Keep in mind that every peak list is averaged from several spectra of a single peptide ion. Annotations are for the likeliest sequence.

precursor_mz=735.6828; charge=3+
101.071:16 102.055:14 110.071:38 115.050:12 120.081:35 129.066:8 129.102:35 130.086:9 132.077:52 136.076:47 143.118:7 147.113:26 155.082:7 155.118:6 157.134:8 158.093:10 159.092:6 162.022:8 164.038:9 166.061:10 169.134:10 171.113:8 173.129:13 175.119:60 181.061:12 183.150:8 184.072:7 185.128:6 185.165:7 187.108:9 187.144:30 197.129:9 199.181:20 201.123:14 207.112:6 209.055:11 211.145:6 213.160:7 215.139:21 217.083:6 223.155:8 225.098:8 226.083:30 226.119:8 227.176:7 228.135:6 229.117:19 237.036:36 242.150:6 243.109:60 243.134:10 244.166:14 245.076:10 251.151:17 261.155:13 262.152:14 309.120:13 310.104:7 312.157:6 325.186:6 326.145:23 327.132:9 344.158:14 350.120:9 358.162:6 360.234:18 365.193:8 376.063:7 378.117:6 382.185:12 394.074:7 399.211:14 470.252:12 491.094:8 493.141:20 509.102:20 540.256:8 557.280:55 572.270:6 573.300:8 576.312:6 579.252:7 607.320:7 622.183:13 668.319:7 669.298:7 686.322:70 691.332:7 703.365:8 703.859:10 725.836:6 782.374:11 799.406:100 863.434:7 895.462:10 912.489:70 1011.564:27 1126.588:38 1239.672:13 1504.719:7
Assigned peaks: 101.071 [imm Q], 102.055 [imm E], 110.071 [imm H], 158.093 [y1-NH3], 175.119 [y1], 185.165 [VI-CO internal], 187.144 [TL-CO internal], 197.129 [TL-H2O internal], 199.181 [II-CO internal], 201.123 [LD-CO internal], 213.160 [VI internal], 215.139 [TL internal], 217.083 [ES internal], 225.098 [b2-H2O], 226.083 [b2-NH3], 227.176 [II internal], 229.117 [LD internal], 243.109 [b2], 243.134 [IE internal], 245.076 [DE internal], 262.152 [y2], 326.145 [b3-H2O], 327.132 [b3-NH3], 344.158 [b3], 358.162 [LDE internal], 382.185 [y3-NH3], 399.211 [y3], 470.252 [y4], 540.256 [y5-NH3], 557.280 [y5], 572.270 [b5], 668.319 [y6-H2O], 669.298 [y6-NH3], 686.322 [y6], 782.374 [y7-NH3], 799.406 [y7], 895.462 [y8-NH3], 912.489 [y8], 1011.564 [y9], 1126.588 [y10], 1239.672 [y11], 1504.719 [y12]
Ranking:
* NQTLDEC[Hex]LDVIIESAHSR - 0.99
PTMs: a hexose on C7
Cleavages seen: 15 of 17
Protein match: Magnesium and cobalt efflux protein CorC (corC, P0AE78)
Taxon: Escherichia coli

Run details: Material from Escherichia coli was analysed. Peptides were fragmented with HCD.